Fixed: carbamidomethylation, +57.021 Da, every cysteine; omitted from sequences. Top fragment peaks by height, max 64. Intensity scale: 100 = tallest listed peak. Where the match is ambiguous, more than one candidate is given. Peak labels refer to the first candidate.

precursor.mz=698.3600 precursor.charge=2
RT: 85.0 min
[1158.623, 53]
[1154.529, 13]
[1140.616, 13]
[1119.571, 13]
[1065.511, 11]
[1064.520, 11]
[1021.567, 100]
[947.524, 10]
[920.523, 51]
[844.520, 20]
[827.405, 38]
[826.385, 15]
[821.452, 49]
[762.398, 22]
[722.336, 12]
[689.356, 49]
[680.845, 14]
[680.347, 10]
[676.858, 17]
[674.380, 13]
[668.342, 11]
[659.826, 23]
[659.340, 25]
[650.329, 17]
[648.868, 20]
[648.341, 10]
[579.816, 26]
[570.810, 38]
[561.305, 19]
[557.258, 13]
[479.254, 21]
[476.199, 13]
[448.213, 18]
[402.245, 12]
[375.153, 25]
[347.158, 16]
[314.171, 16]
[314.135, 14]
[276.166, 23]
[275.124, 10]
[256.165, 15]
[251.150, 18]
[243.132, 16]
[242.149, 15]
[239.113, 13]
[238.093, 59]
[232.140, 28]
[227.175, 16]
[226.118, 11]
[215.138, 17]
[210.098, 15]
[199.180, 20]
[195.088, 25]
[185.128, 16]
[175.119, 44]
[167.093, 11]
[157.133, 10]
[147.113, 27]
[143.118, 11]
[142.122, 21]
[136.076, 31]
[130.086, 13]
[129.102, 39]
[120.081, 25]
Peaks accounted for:
ion	m/z
imm F	120.081
y1	175.119
LL-CO internal	199.180
a2	210.098
LL internal	227.175
y2	232.140
b2	238.093
HT internal	239.113
HH internal	275.124
a3	347.158
b3	375.153
y4	448.213
b4	476.199
b5-H2O	557.258
y10-H2O²⁺	570.810
y10²⁺	579.816
y11²⁺	648.341
y6	674.380
precursor-H2O²⁺	689.356
b6	722.336
y7	821.452
y8	920.523
y9	1021.567
y10-H2O	1140.616
y10	1158.623
Suggested sequence: [Carbamyl]-GHHTVFLLSEGR (99%)
Mass error: -0.0 ppm | Explained intensity: 51% | Bond coverage: 9 of 11 | Protein's organism: Homo sapiens | Observed mass: 1394.705 Da | Residues the ladder does not order: S9-E10

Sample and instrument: The biological source of the sample is Homo sapiens. Recorded for this sample: run type: fraction series; strain: HEK293; material: cells; dose: 250 µg peptide; fraction: 05. The proteins had been digested by trypsin. Which fragmentation method? HCD.